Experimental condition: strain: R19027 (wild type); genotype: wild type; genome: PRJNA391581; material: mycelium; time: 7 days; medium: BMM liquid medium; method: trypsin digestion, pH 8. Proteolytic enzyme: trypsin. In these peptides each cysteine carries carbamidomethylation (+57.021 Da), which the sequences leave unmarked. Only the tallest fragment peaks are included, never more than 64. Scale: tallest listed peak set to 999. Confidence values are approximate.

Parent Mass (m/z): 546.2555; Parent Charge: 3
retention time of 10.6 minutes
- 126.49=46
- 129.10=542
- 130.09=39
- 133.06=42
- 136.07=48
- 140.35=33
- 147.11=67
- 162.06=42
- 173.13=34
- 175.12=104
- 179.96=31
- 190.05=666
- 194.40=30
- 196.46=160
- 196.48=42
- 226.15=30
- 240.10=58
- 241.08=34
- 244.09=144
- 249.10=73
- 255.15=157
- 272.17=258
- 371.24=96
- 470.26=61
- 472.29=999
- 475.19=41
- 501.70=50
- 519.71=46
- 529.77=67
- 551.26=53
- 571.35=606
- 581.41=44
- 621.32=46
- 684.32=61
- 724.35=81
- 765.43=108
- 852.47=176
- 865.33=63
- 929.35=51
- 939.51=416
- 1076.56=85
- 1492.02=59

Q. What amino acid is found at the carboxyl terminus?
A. Arginine, i.e. R.

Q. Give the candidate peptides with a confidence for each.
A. [+42.0106]-M[+15.9949]DQQHSSGHVTVPR
Posterior probability: 99%

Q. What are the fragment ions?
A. 175.12: y(1) +R | 272.17: y(2) +P | 371.24: y(3) +V | 472.29: y(4) +T | 571.35: y(5) +V | 765.43: y(7) +GH | 852.47: y(8) +S | 939.51: y(9) +S | 470.26: y(9) 2+ | 1076.56: y(10) +H | 724.35: y(13) 2+ +DQQ | 190.05: b(1) +[+42.0106]-M[+15.9949] | 929.35: b(8) | 255.15: y(2)-NH3 | 529.77: y(10)-H2O 2+ | 241.08: b(2)-CH4SO | 162.06: a(1) | 244.09: int(DQ)